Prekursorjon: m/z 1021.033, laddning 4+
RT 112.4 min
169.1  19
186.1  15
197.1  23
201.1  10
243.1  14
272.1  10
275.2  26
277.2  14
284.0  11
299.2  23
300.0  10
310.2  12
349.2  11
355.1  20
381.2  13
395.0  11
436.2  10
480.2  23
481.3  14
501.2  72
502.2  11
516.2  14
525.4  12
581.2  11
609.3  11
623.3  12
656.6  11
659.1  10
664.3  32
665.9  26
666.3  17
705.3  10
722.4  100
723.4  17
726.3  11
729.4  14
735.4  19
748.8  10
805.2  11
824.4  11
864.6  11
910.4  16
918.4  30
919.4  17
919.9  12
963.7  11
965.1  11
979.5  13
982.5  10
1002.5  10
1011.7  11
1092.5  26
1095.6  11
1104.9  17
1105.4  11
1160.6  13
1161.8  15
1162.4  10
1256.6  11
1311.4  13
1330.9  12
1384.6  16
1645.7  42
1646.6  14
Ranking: {"KNPLGLVPVLETSLGQLIYESAITC[Carbamidomethyl]EYLDEAYPEKK": "confident"}
Molecular formula: C185H294N42O59S
Intensity explained: 49%
Neutral mass: 4080.103 Da
Stretches of unproven order: K1-N2, P3-L6, P8-V9, L10-E11, T12-Q16, Y19-A22, T24-C25, E26-Y27, D29-E30, P33-E34
Annotation: b2 at 243.1; y2 at 275.2; b4-NH3 at 436.2; y4 at 501.2; y4 M+1 at 502.2; b6 at 623.3; y5 at 664.3; b7-NH3 at 705.3; b7 at 722.4; b7 M+1 at 723.4; y6 at 735.4; b16(2+) at 824.4; b9 at 918.4; b9 M+1 at 919.4; y8 at 979.5; y9 at 1092.5; y18(2+) at 1104.9; b11 at 1160.6; b22(2+) at 1162.4; y11 at 1384.6; y13 at 1645.7; y13 M+1 at 1646.6

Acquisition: The proteins were cleaved with trypsin. MS/MS fragmentation: HCD. Expect fragment mass errors of up to 0.5 m/z.